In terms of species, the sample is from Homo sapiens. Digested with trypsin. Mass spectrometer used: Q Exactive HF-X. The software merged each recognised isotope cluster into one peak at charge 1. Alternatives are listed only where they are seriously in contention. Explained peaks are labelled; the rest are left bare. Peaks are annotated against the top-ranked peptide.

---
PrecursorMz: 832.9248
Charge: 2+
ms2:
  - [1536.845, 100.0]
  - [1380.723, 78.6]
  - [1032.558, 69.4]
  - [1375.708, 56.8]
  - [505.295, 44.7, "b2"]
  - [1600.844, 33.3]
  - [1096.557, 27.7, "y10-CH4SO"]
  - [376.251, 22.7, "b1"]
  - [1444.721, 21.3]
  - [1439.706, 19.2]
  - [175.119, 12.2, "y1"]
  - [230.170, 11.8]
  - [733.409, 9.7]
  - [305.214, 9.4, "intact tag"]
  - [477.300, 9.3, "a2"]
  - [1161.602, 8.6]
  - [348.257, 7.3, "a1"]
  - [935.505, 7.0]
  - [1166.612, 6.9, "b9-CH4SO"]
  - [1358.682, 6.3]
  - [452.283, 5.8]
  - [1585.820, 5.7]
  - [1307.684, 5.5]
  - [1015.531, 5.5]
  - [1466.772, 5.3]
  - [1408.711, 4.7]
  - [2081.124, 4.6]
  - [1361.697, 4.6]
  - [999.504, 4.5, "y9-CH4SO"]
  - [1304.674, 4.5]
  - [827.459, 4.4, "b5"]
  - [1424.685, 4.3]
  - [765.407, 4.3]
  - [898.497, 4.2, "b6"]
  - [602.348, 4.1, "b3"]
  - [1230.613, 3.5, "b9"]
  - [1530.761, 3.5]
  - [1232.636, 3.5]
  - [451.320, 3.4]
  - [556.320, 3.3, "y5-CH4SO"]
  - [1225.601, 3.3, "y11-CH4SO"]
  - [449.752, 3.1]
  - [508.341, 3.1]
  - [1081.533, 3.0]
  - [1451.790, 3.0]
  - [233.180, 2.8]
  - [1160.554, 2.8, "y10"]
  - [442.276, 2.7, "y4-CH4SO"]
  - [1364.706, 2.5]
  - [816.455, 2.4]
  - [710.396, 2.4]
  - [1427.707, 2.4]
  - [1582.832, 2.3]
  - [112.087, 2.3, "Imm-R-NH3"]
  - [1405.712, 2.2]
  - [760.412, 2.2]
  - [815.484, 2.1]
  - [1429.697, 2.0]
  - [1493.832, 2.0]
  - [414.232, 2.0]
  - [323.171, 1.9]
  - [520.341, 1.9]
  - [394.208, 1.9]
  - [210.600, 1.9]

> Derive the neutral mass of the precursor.
Neutral mass = 2 × (m/z − 1.00728) = 1663.835 Da.

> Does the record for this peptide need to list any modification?
Yes; a TMTpro tag on the N-terminus, oxidation on M7 and oxidation on M11.

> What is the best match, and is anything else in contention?
[TMTpro]-AEPPQAM[Oxidation]NALM[Oxidation]R (very high)

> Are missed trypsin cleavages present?
Zero missed sites.

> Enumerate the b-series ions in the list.
b1, b2, b3, b5, b6 and b9.